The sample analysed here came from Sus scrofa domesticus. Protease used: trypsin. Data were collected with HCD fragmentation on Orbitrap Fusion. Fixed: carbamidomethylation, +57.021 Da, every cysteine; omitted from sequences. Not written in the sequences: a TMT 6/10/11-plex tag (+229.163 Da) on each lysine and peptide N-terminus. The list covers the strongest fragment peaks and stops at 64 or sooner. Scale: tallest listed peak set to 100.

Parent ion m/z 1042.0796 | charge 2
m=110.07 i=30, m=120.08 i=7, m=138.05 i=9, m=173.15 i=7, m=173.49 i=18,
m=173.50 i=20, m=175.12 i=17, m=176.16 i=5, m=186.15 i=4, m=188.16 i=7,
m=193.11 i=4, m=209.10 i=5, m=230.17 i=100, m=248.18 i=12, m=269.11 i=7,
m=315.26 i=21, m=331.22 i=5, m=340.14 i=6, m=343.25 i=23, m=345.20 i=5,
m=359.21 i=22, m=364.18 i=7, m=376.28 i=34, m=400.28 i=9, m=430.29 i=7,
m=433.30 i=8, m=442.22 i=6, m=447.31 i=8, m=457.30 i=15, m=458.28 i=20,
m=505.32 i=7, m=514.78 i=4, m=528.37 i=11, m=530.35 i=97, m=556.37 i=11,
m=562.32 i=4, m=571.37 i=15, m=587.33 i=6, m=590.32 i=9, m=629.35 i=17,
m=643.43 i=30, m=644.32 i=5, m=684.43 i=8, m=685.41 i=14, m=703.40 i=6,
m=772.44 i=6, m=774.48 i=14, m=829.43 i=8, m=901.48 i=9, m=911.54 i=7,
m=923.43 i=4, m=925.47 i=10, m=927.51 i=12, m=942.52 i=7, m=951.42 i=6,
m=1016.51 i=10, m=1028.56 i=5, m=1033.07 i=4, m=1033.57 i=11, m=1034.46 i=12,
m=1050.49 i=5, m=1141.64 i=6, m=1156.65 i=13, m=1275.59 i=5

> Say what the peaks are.
175.12  y1 +R
629.35  y5
829.43  y7 +AE
942.52  y8 +L
1156.65  y10 +TI
343.25  b1 +I
400.28  b2 +G
457.30  b3 +G
556.37  b4 +V
684.43  b5 +Q
927.51  b7 +QD
1028.56  b8 +T
1141.64  b9 +I
442.22  y3-NH3
315.26  a1
528.37  a4
1033.07  p-H2O^2+
1033.57  p-NH3^2+
110.07  immonium H
120.08  immonium F
230.17  tag ion

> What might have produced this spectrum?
{"IGGVQQDTILAEGLHFR": "99%"}
Probable second peptide in the scan: EVINSEDGSDCGGTDVEFAHMLPGK [z=3] - y1 376.28, y2 433.30, b2 458.28, y3 530.35, b3 571.37, y4 643.43, b4 685.41, b5 772.44, y5 774.48, b6 901.48, y6 911.54, b7 1016.51, b10 1275.59